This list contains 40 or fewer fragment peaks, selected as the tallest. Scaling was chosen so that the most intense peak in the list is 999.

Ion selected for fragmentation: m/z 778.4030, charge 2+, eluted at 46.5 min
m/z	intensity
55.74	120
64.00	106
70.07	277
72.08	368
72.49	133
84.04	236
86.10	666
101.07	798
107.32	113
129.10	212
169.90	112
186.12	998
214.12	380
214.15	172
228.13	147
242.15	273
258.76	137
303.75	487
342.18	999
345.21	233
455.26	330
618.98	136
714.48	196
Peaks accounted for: 345.21 y3, 214.12 b2, 342.18 b3, 455.26 b4, 129.10 y1-H2O, 186.12 a2, 214.15 QL-CO internal, 228.13 VQ internal, 242.15 QL internal, 70.07 P immonium, 72.08 V immonium, 84.04 E-H2O immonium, 86.10 L/I immonium, 101.07 Q immonium
Potential peptides: {"NVQLIDPSTNEPTK": 0.55, "something unlisted": 0.45}
Measured neutral mass: 1554.791 Da

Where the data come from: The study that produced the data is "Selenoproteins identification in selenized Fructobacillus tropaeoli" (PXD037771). The specimen is from Fructobacillus tropaeoli. Cell-free extract separated by SEC (Superdex 200) with ICP-MS detection of Se; main peak collected, reduced (DTT), alkylated (iodoacetamide), trypsin digested on filter; nanoLC C18 90 min gradient, Q Exactive HF MS/MS. Recorded for this sample: strain: CRL 2034; material: cell-free extract; medium: MRSf; time: 24 h growth; extract: size-exclusion chromatography selenium peak fraction, trypsin digest. Digestion was done with trypsin. The spectra come from Q Exactive HF, and fragmentation was by HCD.